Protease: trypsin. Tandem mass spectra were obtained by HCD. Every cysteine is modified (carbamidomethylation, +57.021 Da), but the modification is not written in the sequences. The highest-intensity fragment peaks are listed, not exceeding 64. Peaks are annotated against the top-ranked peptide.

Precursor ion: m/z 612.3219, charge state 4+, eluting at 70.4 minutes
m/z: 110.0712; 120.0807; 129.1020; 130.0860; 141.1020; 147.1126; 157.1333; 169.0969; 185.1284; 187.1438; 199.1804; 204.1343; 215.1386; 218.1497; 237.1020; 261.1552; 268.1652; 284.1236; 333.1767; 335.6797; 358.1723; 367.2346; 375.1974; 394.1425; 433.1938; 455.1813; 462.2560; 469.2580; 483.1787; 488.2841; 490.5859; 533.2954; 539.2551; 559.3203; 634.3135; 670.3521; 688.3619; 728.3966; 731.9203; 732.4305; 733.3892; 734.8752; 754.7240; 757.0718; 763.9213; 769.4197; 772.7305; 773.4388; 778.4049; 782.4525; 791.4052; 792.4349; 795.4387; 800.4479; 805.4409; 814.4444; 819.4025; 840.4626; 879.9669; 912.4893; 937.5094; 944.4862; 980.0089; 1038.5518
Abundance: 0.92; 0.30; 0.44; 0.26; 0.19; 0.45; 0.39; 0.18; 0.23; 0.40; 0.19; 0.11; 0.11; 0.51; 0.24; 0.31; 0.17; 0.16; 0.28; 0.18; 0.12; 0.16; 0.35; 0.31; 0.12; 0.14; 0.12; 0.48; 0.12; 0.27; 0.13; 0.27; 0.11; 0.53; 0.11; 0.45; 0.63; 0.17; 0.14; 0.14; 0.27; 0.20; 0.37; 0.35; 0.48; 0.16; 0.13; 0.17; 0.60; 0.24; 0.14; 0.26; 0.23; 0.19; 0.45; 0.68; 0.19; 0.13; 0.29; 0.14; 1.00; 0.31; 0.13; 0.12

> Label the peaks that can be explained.
129.1020	y1-H2O+
130.0860	y1-NH3+
147.1126	y1+
157.1333	a2+
185.1284	b2+
204.1343	y2+
261.1552	y3+
335.6797	y7-H2O++
358.1723	y4-NH3+
375.1974	y4+
488.2841	y5+
559.3203	y6+
670.3521	y7-H2O+
688.3619	y7+
728.3966	b12++
754.7240	y20+++
763.9213	b13++
778.4049	y21+++
792.4349	y15-H2O++
805.4409	b14-H2O++
814.4444	b14++
819.4025	y8+
879.9669	b15++
944.4862	b16++
980.0089	b17++

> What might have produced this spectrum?
LADLM(+15.99)ERDRLLLATMEALNGGK
Probability: 99%

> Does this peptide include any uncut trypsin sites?
No cut occurred after R7 and R9, so the count is 2.

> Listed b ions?
b2, b12, b13, b14, b15, b16 and b17.

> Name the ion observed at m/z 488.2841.
It is y5+ at m/z 488.2841: the last 5 residues (LNGGK), charge 1+.